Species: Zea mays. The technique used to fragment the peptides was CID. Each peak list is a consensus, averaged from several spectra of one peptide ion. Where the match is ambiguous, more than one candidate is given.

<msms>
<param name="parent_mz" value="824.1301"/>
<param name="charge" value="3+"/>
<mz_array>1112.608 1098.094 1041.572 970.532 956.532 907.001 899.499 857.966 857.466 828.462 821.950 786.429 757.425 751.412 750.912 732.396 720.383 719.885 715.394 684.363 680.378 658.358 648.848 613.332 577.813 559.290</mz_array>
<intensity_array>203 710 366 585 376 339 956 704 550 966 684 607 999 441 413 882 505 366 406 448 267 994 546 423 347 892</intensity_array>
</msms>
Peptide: FKPPWPLEHLLAAAAAVVPTWR (0.90)
Elemental formula: C121H180N30O26 | Calculated mass: 2469.3685 Da | Bonds covered: 9 of 21 | Residues the ladder does not order: F1-K2, P3-L11, P19-R22
Fragment matches: 757.425 y6 | 658.358 y5 | 828.462 y7 | 899.499 y8 | 559.290 y4 | 732.396 y20 3+ | 1098.094 y20 2+ | 857.966 b16 2+ iso1 | 821.950 b15 2+ | 786.429 b14 2+ | 970.532 y9 | 857.466 b16 2+ | 751.412 b13 2+ iso1 | 750.912 b13 2+ | 715.394 b12 2+ | 956.532 b18 2+ | 1041.572 y10 | 907.001 b17 2+ | 1112.608 y11